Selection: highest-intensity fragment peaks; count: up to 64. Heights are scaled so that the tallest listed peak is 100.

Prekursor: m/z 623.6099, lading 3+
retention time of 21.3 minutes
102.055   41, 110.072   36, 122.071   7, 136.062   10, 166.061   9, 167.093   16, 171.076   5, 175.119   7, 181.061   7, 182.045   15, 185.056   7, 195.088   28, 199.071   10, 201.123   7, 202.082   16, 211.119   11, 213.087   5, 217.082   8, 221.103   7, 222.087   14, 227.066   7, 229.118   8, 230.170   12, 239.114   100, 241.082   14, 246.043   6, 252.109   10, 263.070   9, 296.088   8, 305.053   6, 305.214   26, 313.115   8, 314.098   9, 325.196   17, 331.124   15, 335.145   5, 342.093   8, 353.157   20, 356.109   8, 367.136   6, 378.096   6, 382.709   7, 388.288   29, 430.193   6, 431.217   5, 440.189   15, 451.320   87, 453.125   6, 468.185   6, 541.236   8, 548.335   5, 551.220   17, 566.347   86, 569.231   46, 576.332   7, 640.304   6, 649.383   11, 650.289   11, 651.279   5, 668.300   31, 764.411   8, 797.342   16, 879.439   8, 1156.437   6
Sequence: THNSEVEEDDM[Oxidation]DK[TMTpro]
Certainty: very high
PTMs: oxidation on M11 and a TMTpro tag on K13
Formula: C68[13C]7H118N18[15N]2O33S
Precursor mass error: +0.7 ppm
Backbone bonds with an ion: 9 of 12
From protein: Protein jagged-1 (JAG1, P78504)
Species: Homo sapiens
Labelled peaks: {"imm(E)": 102.06, "imm(H)": 110.07, "int SE-H2O": 199.07, "int EV-CO": 201.12, "int NS": 202.08, "a2": 211.12, "int SE": 217.08, "b2-H2O": 221.10, "int EV": 229.12, "b2": 239.11, "int HN": 252.11, "int DM[Oxidation]": 263.07, "whole tag": 305.21, "int NSE-H2O": 313.12, "int NSE": 331.12, "b3-H2O": 335.15, "b3": 353.16, "int DDM[Oxidation]": 378.10, "int NSEV": 430.19, "b4": 440.19, "y1": 451.32, "int HNSE": 468.19, "a5": 541.24, "y2-H2O": 548.34, "b5-H2O": 551.22, "y2": 566.35, "b5": 569.23, "a6": 640.30, "y3-CH4SO": 649.38, "b6-H2O": 650.29, "b6-NH3": 651.28, "b6": 668.30, "y4-CH4SO": 764.41, "b7": 797.34, "y5-CH4SO": 879.44, "b10": 1156.44}

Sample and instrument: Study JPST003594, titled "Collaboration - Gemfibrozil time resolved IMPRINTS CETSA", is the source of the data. Sample organism: Homo sapiens. Sample details: strain: PC3; fraction: 7. The proteins were cleaved with trypsin. For these measurements the instrument was Q Exactive and fragmentation was done by HCD.